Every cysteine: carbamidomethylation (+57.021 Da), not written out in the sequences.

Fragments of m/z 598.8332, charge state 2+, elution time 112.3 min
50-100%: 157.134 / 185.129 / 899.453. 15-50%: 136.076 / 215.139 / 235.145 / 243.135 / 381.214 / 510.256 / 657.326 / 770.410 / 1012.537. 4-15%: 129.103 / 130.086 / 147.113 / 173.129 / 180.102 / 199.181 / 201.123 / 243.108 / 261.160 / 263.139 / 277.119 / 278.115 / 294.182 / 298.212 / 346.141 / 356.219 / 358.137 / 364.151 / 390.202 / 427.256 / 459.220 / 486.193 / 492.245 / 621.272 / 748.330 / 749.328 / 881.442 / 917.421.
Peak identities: y_1 +K = 147.11, y_2 +F = 294.18, y_3 +S = 381.21, y_4 +E = 510.26, y_5 +F = 657.33, y_6 +L = 770.41, y_7 +E = 899.45, y_8 +I = 1012.54, b_2 +AL = 185.13, b_3 +I = 298.21, b_4 +E = 427.26, y_1-H2O = 129.10, y_1-NH3 = 130.09, y_4-H2O = 492.25, y_7-H2O = 881.44, a_2 = 157.13, int IE-CO = 215.14, int IE = 243.14, int LF = 261.16, int FE = 277.12, int FES-H2O = 346.14, int LIE = 356.22, int FES = 364.15, int ELF = 390.20
Best candidate: ALIELFESFK (almost certain, 99%)
Modifications: none | Monoisotopic mass: 1195.6489 Da | Protein's organism: Bombyx mori | Stretches of unproven order: A1-L2

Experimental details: Material from Bombyx mori was analysed. Sample conditions: material: whole animal; time: egg, freshly laid (white); stage: egg. Digest: trypsin. For these measurements the instrument was Orbitrap Exploris 480 and fragmentation was done by HCD.